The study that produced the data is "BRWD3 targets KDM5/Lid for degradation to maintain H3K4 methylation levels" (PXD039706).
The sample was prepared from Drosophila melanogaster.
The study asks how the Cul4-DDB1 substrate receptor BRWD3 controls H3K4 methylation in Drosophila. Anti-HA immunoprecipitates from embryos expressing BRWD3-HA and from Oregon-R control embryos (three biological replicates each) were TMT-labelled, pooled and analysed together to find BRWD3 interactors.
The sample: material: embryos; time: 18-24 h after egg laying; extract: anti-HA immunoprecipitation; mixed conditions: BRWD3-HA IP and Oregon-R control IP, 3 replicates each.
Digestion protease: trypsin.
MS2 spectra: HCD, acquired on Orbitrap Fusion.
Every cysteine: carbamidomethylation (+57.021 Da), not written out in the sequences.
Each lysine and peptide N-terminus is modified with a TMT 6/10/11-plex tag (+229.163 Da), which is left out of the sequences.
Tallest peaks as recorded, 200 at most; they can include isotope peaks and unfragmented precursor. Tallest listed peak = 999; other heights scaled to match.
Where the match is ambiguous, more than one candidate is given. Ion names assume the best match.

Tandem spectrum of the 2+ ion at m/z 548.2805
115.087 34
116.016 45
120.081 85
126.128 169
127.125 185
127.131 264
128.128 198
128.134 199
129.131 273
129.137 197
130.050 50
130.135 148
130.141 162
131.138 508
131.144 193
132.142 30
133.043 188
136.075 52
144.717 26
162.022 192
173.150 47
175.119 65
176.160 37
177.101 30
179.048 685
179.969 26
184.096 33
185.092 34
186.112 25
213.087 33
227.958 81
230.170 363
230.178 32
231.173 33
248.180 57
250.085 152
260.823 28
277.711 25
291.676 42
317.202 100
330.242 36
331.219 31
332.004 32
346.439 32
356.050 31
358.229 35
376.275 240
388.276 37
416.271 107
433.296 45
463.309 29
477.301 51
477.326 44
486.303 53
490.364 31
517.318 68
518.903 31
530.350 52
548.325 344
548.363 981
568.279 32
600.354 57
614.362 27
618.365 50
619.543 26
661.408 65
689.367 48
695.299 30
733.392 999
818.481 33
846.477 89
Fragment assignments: [(179.048, "y1"), (250.085, "y2"), (317.202, "b1"), (416.271, "b2"), (517.318, "b3"), (618.365, "b4"), (733.392, "b5"), (846.477, "b6"), (600.354, "b4-H2O"), (388.276, "a2"), (818.481, "a6"), (133.043, "Imm-C(cam)"), (230.170, "tag ion"), (126.128, "reporter ion"), (127.125, "reporter ion"), (127.131, "reporter ion"), (128.128, "reporter ion"), (128.134, "reporter ion"), (129.131, "reporter ion"), (129.137, "reporter ion"), (130.135, "reporter ion"), (130.141, "reporter ion"), (131.138, "reporter ion"), (131.144, "reporter ion"), (132.142, "reporter ion iso1"), (231.173, "tag ion iso1")]
Sequence: SVTTDIAC (near certain)
PTMs: only the fixed ones
Calculated mass: 1094.5481 Da
Precursor mass error: -1.5 ppm
Cleavages seen: 7 of 7
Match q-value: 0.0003